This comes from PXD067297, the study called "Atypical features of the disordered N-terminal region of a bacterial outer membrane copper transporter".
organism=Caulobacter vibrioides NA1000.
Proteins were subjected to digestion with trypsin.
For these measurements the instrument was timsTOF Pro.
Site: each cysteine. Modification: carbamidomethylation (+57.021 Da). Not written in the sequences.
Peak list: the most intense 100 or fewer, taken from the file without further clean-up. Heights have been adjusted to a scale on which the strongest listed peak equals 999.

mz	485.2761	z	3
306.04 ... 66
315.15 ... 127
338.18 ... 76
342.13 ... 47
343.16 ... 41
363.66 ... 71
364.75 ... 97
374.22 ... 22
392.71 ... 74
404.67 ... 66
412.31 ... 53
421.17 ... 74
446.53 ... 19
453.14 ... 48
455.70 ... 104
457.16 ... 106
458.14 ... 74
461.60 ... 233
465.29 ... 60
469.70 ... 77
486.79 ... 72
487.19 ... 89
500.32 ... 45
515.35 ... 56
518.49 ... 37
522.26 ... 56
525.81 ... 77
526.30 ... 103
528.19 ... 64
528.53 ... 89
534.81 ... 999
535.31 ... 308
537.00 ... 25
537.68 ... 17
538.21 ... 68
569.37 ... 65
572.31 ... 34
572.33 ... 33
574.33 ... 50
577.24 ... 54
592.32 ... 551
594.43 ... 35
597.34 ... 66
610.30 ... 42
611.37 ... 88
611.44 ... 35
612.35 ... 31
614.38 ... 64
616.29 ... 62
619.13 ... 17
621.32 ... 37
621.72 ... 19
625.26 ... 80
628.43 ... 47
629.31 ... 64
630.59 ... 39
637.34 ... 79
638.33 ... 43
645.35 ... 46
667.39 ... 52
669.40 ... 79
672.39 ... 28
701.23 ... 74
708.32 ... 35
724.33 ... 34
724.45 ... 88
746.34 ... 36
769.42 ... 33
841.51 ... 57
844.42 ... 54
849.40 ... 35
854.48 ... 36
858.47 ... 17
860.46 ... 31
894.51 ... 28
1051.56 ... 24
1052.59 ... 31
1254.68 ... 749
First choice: AKADPDEVLALRR
Estimated confidence: 0.90
Formula: C62H108N20O20
Monoisotopic mass: 1452.8049 Da
Precursor mass error: +1.1 ppm
Backbone bonds with an ion: 6 of 12
From protein: Lumazine-binding domain protein (CCNA_00889, A0A0H3C5U5)
Location: 61-73
Taxon: Caulobacter vibrioides
Precursor neutral mass: 1452.806 Da
Fragment matches: 534.81 y9²⁺, 1254.68 y11, 592.32 y10²⁺, 535.31 y9²⁺ M+1, 461.60 y12³⁺, 457.16 internal DPDE, 526.30 y9-NH3²⁺, 525.81 y9-H2O²⁺, 515.35 y4, 628.43 y5